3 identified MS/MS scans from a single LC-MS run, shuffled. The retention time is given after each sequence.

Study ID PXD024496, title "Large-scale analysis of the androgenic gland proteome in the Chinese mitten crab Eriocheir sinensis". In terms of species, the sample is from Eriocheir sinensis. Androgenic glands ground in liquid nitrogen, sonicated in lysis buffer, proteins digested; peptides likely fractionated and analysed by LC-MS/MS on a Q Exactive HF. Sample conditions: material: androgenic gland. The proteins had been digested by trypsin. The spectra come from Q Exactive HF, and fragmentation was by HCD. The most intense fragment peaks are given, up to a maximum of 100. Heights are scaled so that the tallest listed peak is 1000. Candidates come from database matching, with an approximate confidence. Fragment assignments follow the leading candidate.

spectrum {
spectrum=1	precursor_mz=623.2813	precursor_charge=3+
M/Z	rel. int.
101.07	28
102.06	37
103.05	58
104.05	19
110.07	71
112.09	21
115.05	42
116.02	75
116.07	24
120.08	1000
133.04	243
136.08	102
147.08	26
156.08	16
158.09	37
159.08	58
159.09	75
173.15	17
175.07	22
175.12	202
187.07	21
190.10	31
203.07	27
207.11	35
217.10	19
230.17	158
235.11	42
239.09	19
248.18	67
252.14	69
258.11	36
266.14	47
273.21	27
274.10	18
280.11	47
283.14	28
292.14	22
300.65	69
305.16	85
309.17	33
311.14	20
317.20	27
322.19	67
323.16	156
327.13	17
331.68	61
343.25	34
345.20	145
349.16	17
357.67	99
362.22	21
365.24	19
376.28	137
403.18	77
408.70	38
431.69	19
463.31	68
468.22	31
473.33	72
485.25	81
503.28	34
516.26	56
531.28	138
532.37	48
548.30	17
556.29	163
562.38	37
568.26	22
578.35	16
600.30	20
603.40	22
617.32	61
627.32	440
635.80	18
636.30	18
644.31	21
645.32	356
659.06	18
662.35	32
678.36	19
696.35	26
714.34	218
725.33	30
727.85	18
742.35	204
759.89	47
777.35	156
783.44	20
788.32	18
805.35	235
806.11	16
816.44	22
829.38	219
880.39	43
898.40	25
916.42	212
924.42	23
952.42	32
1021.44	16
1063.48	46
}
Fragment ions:
  112.09 R-NH3 immonium
  120.08 F immonium
  133.04 C(cam) immonium
  136.08 Y immonium
  147.08 internal-SS-CO
  158.09 y1-NH3
  159.08 internal-N(+0.98)A-CO
  159.09 W immonium
  175.07 internal-SS
  175.12 y1
  187.07 internal-N(+0.98)A
  203.07 internal-SN(+0.98)
  207.11 internal-FS-CO
  217.10 internal-FS-H2O
  230.17 tag ion
  235.11 internal-FS
  258.11 internal-N(+0.98)AA
  274.10 internal-SN(+0.98)A
  283.14 internal-YF-CO
  305.16 y2-NH3
  311.14 internal-YF
  317.20 a1
  322.19 y2
  345.20 b1
  468.22 y3-NH3
  485.25 y3
  503.28 a2
  531.28 b2
  556.29 y4
  617.32 a3
  627.32 y5
  645.32 b3
  725.33 y6-NH3
  742.35 y6
  777.35 a4
  788.32 b4-NH3
  805.35 b4
  829.38 y7
  898.40 y8-H2O
  916.42 y8
  924.42 a5
  952.42 b5
  1021.44 b6-H2O
  1063.48 y9
Putative IDs: {"(+229.16)-DWNC(+57.02)FSSN(+0.98)AAYFR": 0.99}
Eluted at 47.7 min

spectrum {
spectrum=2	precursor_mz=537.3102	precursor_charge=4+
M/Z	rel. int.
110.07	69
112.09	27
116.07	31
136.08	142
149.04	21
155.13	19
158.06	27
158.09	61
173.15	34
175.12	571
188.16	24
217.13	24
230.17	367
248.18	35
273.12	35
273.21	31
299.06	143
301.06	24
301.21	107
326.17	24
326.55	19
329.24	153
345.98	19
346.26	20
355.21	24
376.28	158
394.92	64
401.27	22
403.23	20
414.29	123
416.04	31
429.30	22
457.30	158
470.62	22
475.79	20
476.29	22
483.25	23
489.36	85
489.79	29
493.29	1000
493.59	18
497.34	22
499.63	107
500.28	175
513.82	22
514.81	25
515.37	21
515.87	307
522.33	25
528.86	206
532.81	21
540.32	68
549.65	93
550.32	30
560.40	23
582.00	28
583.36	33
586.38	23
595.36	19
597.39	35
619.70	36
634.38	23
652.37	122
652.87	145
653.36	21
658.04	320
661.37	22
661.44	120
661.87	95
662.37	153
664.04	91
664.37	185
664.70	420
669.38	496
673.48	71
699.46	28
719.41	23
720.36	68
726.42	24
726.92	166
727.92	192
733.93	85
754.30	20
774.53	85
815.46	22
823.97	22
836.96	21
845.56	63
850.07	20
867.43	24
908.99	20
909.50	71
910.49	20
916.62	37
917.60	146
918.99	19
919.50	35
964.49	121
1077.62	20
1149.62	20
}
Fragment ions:
  112.09 R-NH3 immonium
  136.08 Y immonium
  158.09 y1-NH3
  175.12 y1
  230.17 tag ion
  273.12 y2-NH3
  326.17 internal-PLD
  329.24 b1
  394.92 b6³⁺
  403.23 y3
  429.30 a2
  457.30 b2
  476.29 b8³⁺
  483.25 y4-NH3
  493.29 y10³⁺
  500.28 y4
  513.82 b5²⁺
  532.81 precursor-H2O⁴⁺
  549.65 b10³⁺
  582.00 b11³⁺
  583.36 b6-NH3²⁺
  619.70 b12³⁺
  658.04 b13³⁺
  669.38 b4
  720.36 y6
  733.93 b9-NH3²⁺
  815.46 b10-NH3²⁺
  823.97 b10²⁺
  836.96 y12-NH3²⁺
  867.43 y7
  909.50 y13²⁺
  964.49 y8
Putative IDs: {"(+229.16)-VQPDK(+229.16)RPFGYPLDR": 0.99}
Eluted at 31.7 min

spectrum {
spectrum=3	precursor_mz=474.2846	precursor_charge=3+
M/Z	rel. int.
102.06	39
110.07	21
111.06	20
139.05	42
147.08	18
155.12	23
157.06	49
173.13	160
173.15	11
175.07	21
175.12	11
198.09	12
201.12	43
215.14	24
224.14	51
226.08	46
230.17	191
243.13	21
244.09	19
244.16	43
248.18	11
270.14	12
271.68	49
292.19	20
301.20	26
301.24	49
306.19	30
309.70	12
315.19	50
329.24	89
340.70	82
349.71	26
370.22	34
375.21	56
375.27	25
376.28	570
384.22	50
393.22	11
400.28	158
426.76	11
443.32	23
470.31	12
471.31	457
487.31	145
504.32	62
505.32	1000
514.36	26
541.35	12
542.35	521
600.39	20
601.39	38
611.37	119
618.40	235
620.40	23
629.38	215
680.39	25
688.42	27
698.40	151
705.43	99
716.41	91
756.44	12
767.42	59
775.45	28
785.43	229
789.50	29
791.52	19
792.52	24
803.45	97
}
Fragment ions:
  102.06 E immonium
  147.08 internal-SS-CO
  157.06 internal-SS-H2O
  173.13 internal-SL-CO
  175.07 internal-SS
  201.12 internal-SL
  215.14 internal-LE-CO
  230.17 tag ion
  243.13 internal-LE
  244.16 y2-H2O²⁺
  301.24 a1
  309.70 y3²⁺
  329.24 b1
  376.28 y1
  400.28 b2
  443.32 a3
  471.31 b3
  487.31 y2-H2O
  505.32 y2
  514.36 a4
  542.35 b4
  600.39 y3-H2O
  601.39 a5
  611.37 b5-H2O
  618.40 y3
  629.38 b5
  688.42 a6
  698.40 b6-H2O
  705.43 y4
  716.41 b6
  775.45 a7
  785.43 b7-H2O
  803.45 b7
Putative IDs: {"(+229.16)-VAAASSSLEK(+229.16)": 0.99}
Eluted at 27.0 min